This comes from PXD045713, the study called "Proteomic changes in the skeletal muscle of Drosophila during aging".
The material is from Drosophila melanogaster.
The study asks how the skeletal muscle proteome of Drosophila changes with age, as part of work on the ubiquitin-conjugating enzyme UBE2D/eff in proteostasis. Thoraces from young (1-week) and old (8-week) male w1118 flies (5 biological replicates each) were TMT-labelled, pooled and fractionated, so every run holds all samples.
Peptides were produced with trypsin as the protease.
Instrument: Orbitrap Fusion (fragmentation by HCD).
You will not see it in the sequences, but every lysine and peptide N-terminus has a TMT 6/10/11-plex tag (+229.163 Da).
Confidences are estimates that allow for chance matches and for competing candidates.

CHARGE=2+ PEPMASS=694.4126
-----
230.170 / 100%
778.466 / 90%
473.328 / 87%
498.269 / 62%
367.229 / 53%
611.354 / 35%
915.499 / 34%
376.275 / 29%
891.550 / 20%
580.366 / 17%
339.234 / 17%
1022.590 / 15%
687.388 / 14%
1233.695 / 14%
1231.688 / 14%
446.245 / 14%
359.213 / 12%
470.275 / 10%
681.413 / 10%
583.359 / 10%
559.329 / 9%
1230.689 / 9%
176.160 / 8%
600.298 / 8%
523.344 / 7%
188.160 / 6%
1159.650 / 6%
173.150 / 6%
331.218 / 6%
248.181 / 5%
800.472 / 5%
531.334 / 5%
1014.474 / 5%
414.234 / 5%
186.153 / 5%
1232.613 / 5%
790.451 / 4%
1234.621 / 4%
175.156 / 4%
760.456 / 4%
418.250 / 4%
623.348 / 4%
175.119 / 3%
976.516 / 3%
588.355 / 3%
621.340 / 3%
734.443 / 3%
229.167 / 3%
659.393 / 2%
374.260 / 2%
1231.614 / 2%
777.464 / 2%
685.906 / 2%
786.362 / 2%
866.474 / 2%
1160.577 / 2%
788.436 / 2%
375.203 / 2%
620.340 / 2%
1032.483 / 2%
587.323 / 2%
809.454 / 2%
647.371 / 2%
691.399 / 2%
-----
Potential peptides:
#1 ESIQLDPK, probability 99%
Chemical formula: C56[13C]8H108N12[15N]2O19 | Mass error: -1.3 ppm | Intensity explained: 39% | Backbone bonds with an ion: 7 of 7 | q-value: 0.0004 | Species: Drosophila melanogaster | Precursor neutral mass: 1386.811 Da | Residues the ladder does not order: none
Interpreted peaks: 230.170 = intact tag | 331.218 = a1 | 359.213 = b1 | 376.275 = y1 | 418.250 = a2 | 446.245 = b2 | 473.328 = y2 | 531.334 = a3 | 559.329 = b3 | 588.355 = y3 | 659.393 = a4 | 685.906 = p-NH3++ | 687.388 = b4 | 800.472 = b5 | 915.499 = b6
Probably co-isolated: HMLPTGFK (2+, m/z 694.91): 498.269 = b2 | 523.344 = y2 | 580.366 = y3 | 611.354 = b3 | 681.413 = y4 | 778.466 = y5 | 809.454 = b5 | 866.474 = b6 | 891.550 = y6 | 1022.590 = y7